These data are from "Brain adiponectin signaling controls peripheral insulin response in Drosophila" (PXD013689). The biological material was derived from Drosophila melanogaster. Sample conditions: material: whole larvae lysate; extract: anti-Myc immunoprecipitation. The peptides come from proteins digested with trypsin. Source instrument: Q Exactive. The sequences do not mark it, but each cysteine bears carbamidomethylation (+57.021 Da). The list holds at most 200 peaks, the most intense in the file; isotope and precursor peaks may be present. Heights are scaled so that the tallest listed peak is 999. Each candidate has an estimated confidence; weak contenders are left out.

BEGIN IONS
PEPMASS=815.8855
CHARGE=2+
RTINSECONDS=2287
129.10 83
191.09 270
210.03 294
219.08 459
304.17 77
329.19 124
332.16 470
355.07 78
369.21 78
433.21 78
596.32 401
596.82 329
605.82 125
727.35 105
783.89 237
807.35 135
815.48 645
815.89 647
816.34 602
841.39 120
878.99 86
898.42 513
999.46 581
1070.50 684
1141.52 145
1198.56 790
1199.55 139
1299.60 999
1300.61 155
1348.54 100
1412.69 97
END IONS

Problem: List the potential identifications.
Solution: M[+15.9949]ALTGAATGNSSSHGPR
Reliability: 99%
Other possibilities: none

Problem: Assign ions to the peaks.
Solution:
191.09  a2+
219.08  b2+
304.17  a3+
329.19  y3+
332.16  b3+
369.21  b4-CH4SO+
433.21  b4+
727.35  y7+
783.89  p-CH4SO++
815.89  p++
841.39  y8+
898.42  y9+
999.46  y10+
1070.50  y11+
1141.52  y12+
1198.56  y13+
1199.55  y13+ iso1
1299.60  y14+
1300.61  y14+ iso1
1412.69  y15+